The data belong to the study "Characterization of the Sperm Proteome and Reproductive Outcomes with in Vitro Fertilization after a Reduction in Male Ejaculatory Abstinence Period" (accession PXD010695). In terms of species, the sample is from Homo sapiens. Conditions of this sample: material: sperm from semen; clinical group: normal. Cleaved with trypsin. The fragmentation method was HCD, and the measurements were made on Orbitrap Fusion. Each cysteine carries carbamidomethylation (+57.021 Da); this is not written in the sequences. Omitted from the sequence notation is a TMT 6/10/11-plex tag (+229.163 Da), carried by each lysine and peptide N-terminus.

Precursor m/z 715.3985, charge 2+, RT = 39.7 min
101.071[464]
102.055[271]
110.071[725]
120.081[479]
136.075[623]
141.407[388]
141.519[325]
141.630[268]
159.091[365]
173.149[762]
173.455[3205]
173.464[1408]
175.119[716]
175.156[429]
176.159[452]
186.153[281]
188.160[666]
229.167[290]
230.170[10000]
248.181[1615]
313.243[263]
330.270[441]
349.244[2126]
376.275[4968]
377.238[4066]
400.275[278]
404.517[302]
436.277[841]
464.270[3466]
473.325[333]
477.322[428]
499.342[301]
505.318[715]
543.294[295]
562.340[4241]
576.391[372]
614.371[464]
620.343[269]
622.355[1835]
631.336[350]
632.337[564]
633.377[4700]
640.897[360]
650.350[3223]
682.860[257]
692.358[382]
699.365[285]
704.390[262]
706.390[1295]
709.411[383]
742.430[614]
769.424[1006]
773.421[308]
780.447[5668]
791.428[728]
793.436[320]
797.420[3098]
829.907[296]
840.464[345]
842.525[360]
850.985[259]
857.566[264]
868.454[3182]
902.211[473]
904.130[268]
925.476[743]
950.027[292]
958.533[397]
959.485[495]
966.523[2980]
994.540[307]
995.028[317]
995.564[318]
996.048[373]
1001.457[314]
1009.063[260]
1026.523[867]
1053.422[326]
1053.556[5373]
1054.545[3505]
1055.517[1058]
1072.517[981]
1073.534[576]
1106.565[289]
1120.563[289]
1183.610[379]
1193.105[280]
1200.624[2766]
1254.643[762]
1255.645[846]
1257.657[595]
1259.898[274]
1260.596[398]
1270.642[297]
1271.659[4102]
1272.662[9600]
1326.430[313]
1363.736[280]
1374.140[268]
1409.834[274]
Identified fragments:
376.28: y1+
505.32: y2+
562.34: y3+
633.38: y4+
780.45: y5+
966.52: y6+
1053.56: y7+
377.24: b1+
464.27: b2+
650.35: b3+
797.42: b4+
868.45: b5+
925.48: b6+
632.34: b3-H2O+
349.24: a1+
436.28: a2+
622.36: a3+
769.42: a4+
840.46: a5+
706.39: prec-H2O++
102.06: imm(E)
120.08: imm(F)
159.09: imm(W)
230.17: cleaved tag
Likeliest peptide: FSWFAGEK
Match confidence: very high
Runners-up: none in contention
Mods: only the fixed ones
Theoretical neutral mass: 1428.7807 Da
Precursor mass error: +1.2 ppm
Bond coverage: 7 of 7
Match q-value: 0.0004
From protein: Glutathione S-transferase Mu 3 (GSTM3, P21266)
Location: 149-156
Taxon: Homo sapiens